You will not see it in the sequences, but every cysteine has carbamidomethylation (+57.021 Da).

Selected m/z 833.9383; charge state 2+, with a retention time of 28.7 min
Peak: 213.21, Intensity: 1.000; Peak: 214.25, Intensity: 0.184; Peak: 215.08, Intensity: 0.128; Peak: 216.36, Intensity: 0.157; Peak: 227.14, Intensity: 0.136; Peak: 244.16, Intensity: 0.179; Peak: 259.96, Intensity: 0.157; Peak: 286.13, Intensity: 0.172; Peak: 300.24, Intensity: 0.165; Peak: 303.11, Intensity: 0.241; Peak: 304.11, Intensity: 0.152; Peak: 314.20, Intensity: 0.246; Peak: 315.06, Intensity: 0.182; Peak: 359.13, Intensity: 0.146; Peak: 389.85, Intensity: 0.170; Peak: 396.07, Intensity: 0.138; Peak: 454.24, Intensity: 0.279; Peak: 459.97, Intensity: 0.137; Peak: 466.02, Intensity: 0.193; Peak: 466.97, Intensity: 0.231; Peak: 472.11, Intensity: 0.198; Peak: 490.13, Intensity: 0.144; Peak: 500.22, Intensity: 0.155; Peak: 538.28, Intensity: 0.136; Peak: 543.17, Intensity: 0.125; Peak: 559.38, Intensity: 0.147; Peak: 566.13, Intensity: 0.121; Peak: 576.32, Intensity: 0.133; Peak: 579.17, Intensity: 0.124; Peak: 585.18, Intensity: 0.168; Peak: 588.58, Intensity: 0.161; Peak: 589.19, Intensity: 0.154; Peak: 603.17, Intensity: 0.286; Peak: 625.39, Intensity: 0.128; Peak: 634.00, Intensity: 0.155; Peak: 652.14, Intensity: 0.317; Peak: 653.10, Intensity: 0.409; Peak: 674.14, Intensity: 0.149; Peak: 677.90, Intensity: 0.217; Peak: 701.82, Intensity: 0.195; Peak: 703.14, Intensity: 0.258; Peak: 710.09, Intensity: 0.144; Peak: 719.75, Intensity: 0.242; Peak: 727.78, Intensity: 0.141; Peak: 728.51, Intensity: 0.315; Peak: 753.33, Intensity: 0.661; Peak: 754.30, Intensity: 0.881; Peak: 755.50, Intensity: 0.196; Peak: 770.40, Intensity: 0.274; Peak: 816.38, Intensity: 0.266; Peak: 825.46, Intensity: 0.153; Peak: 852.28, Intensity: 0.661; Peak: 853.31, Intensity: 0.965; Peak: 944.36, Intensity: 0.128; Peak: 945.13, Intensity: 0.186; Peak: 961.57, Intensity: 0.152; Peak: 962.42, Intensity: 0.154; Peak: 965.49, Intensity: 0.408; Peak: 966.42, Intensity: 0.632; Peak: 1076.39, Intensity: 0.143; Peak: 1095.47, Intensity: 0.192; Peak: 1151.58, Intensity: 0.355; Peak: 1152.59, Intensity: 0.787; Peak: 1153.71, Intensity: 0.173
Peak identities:
m/z 213.21: b(2)
m/z 286.13: a(3) or y(2)-NH3
m/z 303.11: y(2)
m/z 314.20: b(3)
m/z 576.32: y(10)(2+)
m/z 634.00: y(11)(2+)
m/z 652.14: y(5)
m/z 727.78: y(13)(2+)
m/z 753.33: y(6)
m/z 852.28: y(7)
m/z 965.49: y(8)
m/z 1151.58: y(10)
Candidates, best first:
  VITSDGEIVTGEYKR	0.99
Monoisotopic mass: 1665.8574 Da
Observed mass: 1665.862 Da

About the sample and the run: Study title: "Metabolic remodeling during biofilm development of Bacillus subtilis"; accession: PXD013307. Organism: Bacillus subtilis subsp. subtilis NCIB 3610 = ATCC 6051 = DSM 10. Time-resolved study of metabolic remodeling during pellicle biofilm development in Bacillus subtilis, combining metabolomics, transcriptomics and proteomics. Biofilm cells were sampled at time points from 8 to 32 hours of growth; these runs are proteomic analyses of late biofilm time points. Sample details: strain: NCIB 3610; material: pellicle biofilm cells; time: 32 h. Protease for the digest: trypsin. How were the ions fragmented? By HCD. The fragment scans are low resolution (about ±0.5 m/z).